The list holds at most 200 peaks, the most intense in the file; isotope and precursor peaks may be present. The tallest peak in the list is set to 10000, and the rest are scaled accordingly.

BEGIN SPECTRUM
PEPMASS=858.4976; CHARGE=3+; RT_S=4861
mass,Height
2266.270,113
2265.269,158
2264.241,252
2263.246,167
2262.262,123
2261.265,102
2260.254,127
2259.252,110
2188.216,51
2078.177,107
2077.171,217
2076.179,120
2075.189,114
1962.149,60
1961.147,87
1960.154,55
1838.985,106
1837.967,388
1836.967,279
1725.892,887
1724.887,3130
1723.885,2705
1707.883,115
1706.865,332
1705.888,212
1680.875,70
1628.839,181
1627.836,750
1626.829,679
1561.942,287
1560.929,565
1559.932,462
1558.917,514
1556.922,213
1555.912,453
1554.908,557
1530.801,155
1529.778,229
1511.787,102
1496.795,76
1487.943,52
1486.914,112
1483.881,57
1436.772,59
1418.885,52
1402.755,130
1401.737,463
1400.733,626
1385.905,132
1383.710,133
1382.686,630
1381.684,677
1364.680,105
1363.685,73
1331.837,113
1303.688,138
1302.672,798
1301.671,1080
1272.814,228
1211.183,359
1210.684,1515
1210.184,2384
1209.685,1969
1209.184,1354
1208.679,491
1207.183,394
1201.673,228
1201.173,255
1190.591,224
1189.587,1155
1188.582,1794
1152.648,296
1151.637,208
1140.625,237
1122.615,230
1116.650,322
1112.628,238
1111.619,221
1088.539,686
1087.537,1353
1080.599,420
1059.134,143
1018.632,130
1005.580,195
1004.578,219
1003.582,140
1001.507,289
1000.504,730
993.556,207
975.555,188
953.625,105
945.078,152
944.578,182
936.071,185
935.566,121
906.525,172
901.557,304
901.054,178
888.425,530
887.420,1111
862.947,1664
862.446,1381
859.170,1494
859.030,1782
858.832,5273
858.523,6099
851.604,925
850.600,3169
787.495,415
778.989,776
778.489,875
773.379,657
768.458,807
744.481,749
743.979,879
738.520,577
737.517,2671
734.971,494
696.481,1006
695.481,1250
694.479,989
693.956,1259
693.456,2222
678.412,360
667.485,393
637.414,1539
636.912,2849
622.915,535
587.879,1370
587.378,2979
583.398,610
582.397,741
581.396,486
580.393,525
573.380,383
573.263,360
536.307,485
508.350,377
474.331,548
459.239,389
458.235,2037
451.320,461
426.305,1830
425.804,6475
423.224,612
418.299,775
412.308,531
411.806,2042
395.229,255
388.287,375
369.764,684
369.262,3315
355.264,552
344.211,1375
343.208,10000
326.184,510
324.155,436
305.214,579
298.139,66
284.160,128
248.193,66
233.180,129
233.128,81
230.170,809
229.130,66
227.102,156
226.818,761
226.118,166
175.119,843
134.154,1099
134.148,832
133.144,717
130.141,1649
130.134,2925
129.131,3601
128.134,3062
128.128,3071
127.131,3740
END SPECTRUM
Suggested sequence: (tmtpro)-K(tmtpro)IPPEVLTSLNSIDDPAR
Posterior probability: 0.99
Mods: a TMTpro tag on the N-terminus and a TMTpro tag on K1
Monoisotopic mass: 2572.4721 Da
Precursor error: -0.5 ppm
Matched intensity: 67%
Bonds covered: 16 of 17
Observed mass: 2572.471 Da
Annotated peaks: tag reporter = 127.131; tag reporter = 128.128; tag reporter = 128.134; tag reporter = 129.131; tag reporter = 130.134; tag reporter = 130.141; tag reporter = 133.144; tag reporter = 134.148; tag reporter = 134.154; y1 = 175.119; int(PE) = 227.102; y2-NH3 = 229.130; cleaved tag = 305.214; int(PPE) = 324.155; y3-NH3 = 326.184; y3 = 343.208; y3 iso1 = 344.211; b1++ = 369.262; b1++ iso1 = 369.764; int(PPEV) = 423.224; b2++ = 425.804; b2++ iso1 = 426.305; y4 = 458.235; y4 iso1 = 459.239; b3++ = 474.331; int(PPEVL) = 536.307; y5 = 573.263; b5++ = 587.378; b5++ iso1 = 587.879; b6++ = 636.912; b6++ iso1 = 637.414; b7++ = 693.456; b7++ iso1 = 693.956; b8-H2O++ = 734.971; b1 = 737.517; b1 iso1 = 738.520; b8++ = 743.979; b8++ iso1 = 744.481; y7 = 773.379; b9-H2O++ = 778.489; b9-H2O++ iso1 = 778.989; b9++ = 787.495; b2 = 850.600; b2 iso1 = 851.604; y16++ = 862.446; y16++ iso1 = 862.947; y8 = 887.420; y8 iso1 = 888.425; b11++ = 901.054; b11++ iso1 = 901.557; b12-H2O++ = 935.566; b12-H2O++ iso1 = 936.071; b12++ = 944.578; b12++ iso1 = 945.078; y9 = 1000.504; y9 iso1 = 1001.507; y10 = 1087.537; y10 iso1 = 1088.539; y11 = 1188.582; y11 iso1 = 1189.587; y11 iso2 = 1190.591; b6 = 1272.814; y12 = 1301.671; y12 iso1 = 1302.672; y13-NH3 = 1383.710; b7 = 1385.905; y13 = 1400.733; y13 iso1 = 1401.737; y14 = 1529.778; y15 = 1626.829; y15 iso1 = 1627.836; y15 iso2 = 1628.839; y16-H2O = 1705.888; y16-NH3 = 1706.865; y16 = 1723.885; y16 iso1 = 1724.887; y16 iso2 = 1725.892; y17 = 1836.967; y17 iso1 = 1837.967; y17 iso2 = 1838.985
Looks chimeric with: (tmtpro)-IPYVESFPTGTPQSPYGK(tmtpro)/3 at m/z 859.47, with y1 = 451.320; b3 = 678.412; y4 = 768.458; b5 = 906.525; b6 = 993.556; y7 = 1080.599; b7 = 1140.625; y11 = 1436.772; b11 = 1496.795

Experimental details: Protein cleavage by trypsin. The instrument in this experiment was Orbitrap Fusion Lumos.